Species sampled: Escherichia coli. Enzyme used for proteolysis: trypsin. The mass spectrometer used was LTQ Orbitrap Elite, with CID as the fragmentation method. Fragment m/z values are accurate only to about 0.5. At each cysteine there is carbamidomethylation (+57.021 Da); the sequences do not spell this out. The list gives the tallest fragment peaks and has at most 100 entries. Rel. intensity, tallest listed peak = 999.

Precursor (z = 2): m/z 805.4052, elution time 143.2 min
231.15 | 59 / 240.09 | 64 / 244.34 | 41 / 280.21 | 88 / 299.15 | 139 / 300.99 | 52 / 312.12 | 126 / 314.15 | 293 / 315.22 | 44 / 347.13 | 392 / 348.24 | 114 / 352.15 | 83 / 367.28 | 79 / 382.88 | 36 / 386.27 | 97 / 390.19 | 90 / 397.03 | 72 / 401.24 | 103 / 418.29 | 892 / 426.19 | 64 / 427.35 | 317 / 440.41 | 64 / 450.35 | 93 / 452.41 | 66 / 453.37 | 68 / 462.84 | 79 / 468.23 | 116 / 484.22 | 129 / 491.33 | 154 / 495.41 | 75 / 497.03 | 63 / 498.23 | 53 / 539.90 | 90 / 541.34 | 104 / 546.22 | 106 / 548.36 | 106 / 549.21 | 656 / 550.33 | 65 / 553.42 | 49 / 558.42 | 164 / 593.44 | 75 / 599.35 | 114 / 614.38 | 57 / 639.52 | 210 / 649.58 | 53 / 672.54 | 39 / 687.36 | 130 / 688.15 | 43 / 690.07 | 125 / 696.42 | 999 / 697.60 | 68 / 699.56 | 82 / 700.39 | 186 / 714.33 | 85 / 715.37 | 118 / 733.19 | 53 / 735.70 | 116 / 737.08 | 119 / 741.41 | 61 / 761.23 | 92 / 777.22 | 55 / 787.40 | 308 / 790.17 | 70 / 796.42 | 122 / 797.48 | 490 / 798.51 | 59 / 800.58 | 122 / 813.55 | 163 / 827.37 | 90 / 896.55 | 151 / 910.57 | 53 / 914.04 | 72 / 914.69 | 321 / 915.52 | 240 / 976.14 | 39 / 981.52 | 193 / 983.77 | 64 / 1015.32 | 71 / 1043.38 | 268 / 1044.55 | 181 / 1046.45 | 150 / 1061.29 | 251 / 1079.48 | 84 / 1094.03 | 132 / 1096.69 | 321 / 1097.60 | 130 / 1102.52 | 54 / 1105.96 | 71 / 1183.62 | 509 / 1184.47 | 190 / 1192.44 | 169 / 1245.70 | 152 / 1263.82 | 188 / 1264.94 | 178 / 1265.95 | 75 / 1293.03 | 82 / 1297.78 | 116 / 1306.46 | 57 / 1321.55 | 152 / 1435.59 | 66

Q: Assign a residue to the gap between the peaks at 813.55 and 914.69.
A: Delta = 101.14; match: threonine (T) (residue mass 101.05).

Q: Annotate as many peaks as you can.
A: [(347.13, "y3 +GDR"), (418.29, "y4 +A"), (549.21, "y5 +M"), (696.42, "y6 +F"), (797.48, "y7 +T"), (910.57, "y8 +L"), (981.52, "y9 +A"), (491.33, "y9²⁺"), (1096.69, "y10 +D"), (1183.62, "y11 +S"), (314.15, "b3 +DVV"), (427.35, "b4 +I"), (700.39, "b7 +SDA"), (813.55, "b8 +L"), (914.69, "b9 +T"), (1263.82, "b12 +FMA"), (1435.59, "b14 +GD"), (401.24, "y4-NH3"), (1079.48, "y10-NH3"), (896.55, "b9-H2O"), (1245.70, "b12-H2O"), (796.42, "prec-H2O²⁺"), (550.33, "y5 13C"), (697.60, "y6 13C"), (798.51, "y7 13C"), (915.52, "b9 13C"), (1097.60, "y10 13C"), (1184.47, "y11 13C"), (1264.94, "b12 13C")]

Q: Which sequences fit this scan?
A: DVVISDALTFMAGDR
Probability: 99%